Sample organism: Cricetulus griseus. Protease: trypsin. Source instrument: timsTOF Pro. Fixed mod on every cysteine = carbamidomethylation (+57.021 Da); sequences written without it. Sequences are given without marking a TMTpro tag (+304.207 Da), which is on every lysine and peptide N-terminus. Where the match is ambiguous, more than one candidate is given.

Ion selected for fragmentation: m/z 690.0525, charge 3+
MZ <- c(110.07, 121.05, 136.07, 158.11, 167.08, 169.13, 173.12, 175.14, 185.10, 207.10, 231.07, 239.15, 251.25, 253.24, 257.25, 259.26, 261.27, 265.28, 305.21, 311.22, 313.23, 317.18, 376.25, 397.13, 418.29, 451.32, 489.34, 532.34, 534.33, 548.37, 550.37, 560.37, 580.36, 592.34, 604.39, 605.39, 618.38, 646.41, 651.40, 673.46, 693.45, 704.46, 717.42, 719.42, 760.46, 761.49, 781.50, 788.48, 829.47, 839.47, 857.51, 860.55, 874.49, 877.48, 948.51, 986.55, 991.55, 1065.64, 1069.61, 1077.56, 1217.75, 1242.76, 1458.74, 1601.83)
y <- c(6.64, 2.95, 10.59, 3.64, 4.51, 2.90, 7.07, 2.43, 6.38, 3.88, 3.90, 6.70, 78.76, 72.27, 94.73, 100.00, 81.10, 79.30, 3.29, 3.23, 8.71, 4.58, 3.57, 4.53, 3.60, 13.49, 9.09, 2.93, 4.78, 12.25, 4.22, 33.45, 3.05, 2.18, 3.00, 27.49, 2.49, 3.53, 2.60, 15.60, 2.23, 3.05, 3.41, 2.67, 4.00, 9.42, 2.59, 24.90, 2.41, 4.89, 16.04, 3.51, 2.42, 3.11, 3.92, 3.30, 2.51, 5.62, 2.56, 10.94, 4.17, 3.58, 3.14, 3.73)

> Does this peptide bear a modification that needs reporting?
No modifications to list.

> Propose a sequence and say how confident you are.
ALALDCEMVGVGPK
ID confidence: secure

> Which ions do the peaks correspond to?
cleaved tag at 305.21, b(1) at 376.25, y(1) at 451.32, b(2) at 489.34, y(2) at 548.37, b(3) at 560.37, y(3) at 605.39, b(4) at 673.46, y(4) at 704.46, y(5) at 761.49, b(5) at 788.48, y(6) at 860.55, b(6) at 948.51, b(7) at 1077.56

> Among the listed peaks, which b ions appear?
b1, b2, b3, b4, b5, b6 and b7.

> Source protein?
RNA exonuclease 4 (A0A8C2LZG7), residues 247 to 260 (shared; other genes: 2).